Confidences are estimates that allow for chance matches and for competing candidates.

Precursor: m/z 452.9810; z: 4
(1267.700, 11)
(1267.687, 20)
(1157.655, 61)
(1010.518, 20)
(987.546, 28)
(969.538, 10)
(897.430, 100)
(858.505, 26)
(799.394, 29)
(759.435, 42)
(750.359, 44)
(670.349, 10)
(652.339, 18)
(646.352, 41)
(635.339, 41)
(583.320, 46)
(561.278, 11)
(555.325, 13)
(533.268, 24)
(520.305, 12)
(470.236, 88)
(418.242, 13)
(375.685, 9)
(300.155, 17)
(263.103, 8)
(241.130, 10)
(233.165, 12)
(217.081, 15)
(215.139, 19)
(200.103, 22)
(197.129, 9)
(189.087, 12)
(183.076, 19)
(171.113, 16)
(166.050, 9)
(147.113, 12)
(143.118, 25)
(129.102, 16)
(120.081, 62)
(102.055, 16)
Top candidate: TRPDLSEIFDDSSKAK, probability 99%
Mods: none; Error: -0.2 ppm; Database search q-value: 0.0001; Protein: Phosphate acetyltransferase (pta, P0A9M8); Taxon: Escherichia coli; Observed mass: 1807.895 Da; Residues the ladder does not order: T1-D4, S12-A15
Peak assignments:
mz,ion
147.113,y1
520.305,y5
635.339,y6
750.359,y7
375.685,y7^2+
897.430,y8
1010.518,y9
470.236,b4
583.320,b5
670.349,b6
799.394,b7
129.102,y1-18
561.278,y10-18^2+
241.130,b2-17
652.339,b6-18
555.325,a5
189.087,SE-28 internal
217.081,SE internal
263.103,FD internal
102.055,Imm-E
120.081,Imm-F

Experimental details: Biological source: Escherichia coli. Sample details: strain: chi1488 (minicell-producing); material: minicells (cell poles); extract: anti-GFP pull-down of MS2-GFP-bound RNA, on-bead tryptic digest. The peptides result from digestion with trypsin. The peptides were measured on Q Exactive Plus. Multiply charged fragments may be listed at their singly charged m/z, since the data were charge-deconvoluted.